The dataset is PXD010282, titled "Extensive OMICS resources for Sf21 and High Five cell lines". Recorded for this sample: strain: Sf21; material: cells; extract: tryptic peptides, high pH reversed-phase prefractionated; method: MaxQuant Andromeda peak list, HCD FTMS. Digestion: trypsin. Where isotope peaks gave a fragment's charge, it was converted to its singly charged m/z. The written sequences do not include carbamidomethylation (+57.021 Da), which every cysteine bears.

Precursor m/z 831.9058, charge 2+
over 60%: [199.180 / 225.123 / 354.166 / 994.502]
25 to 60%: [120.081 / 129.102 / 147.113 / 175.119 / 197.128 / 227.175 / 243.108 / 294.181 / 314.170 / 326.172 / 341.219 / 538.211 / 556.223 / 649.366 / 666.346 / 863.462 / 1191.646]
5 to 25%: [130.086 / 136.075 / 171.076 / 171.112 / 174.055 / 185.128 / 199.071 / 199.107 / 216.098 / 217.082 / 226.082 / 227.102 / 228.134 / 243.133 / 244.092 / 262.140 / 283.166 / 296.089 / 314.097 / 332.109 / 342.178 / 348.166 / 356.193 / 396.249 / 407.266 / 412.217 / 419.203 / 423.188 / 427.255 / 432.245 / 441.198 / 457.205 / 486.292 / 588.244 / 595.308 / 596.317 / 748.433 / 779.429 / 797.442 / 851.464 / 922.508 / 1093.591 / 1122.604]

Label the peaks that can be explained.
ion	m/z
y1 +K	147.113
y2 +F	294.181
y3 +I	407.266
y5 +NQ	649.366
y6 +V	748.433
y7 +D	863.462
y8 +M	994.502
b2 +[-17.0265]-QL	225.123
b3 +E	354.166
b4 +S	441.198
b5 +D	556.223
y1-H2O	129.102
y1-NH3	130.086
b4-H2O	423.188
b5-H2O	538.211
a2	197.128
a3	326.172
internal ES-H2O	199.071
internal ES	217.082
internal NQ	243.108
internal LE	243.133
internal ESD-H2O	314.097
internal ESD	332.109
internal VNQ	342.178
internal NQI	356.193
internal DVNQ	457.205
imm. F	120.081

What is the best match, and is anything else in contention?
[-17.0265]-QLESDIMDVNQIFK
Chance of being right: 0.99

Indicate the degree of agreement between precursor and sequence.
Using the theoretical m/z of 831.9058, one obtains an error of 0.0 ppm.

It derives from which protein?
Syntaxin-7 (LOC118277871, A0A9R0DGV4, Spodoptera frugiperda), residues 183 to 196 (other genes whose proteins hold it: 1).

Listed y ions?
y1, y2, y3, y5, y6, y7 and y8.